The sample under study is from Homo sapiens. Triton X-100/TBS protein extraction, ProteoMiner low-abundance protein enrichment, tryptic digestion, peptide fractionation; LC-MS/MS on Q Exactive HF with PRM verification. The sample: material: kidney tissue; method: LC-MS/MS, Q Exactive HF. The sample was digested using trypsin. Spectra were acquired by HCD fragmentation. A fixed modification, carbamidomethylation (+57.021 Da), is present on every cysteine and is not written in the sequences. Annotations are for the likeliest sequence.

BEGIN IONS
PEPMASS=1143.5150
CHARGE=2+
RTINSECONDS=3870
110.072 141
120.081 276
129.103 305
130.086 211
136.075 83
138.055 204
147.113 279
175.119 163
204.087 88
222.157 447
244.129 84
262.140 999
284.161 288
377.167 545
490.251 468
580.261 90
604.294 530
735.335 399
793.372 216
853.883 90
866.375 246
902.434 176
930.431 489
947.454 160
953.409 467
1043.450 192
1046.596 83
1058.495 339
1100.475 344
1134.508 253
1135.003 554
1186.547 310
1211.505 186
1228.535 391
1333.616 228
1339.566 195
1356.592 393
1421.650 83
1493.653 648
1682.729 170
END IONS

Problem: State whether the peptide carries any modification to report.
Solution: The answer is no.

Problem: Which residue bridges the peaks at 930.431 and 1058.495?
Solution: Gap: 128.064 | Match: glutamine (Q) | Residue mass: 128.059

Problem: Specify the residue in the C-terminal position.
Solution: Lysine, i.e. K.

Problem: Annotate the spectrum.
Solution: y1 at 147.113, y2 at 262.140, y3 at 377.167, y4 at 490.251, y5 at 604.294, y6 at 735.335, y7 at 866.375, y8 at 953.409, y9 at 1100.475, y10 at 1228.535, y11 at 1356.592, y12 at 1493.653, y14++ at 853.883, y17++ at 1043.450, b5 at 580.261, b7 at 793.372, b8 at 930.431, b9 at 1058.495, b10 at 1186.547, b11 at 1333.616, b14 at 1682.729, y1-H2O at 129.103, y1-NH3 at 130.086, y2-H2O at 244.129, y10-NH3 at 1211.505, y11-NH3 at 1339.566, b3-H2O at 284.161, a8 at 902.434, precursor-H2O++ at 1134.508, precursor-NH3++ at 1135.003, immonium H at 110.072, immonium F at 120.081, immonium Y at 136.075

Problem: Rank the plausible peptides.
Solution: LSTYDNVHQQFSMMNLDDK
Estimated probability: 0.99

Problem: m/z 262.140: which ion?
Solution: m/z 262.140 is identified as y2, representing the last 2 residues (DK), charge 1+.

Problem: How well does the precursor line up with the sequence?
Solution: theoretical_mz=1143.5119; error=+2.7 ppm.

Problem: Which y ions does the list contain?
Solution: y1, y2, y3, y4, y5, y6, y7, y8, y9, y10, y11, y12, y14 and y17.

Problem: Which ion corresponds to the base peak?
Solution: Ion: y2. m/z: 262.140. Corresponds to the last 2 residues (DK), charge 1+.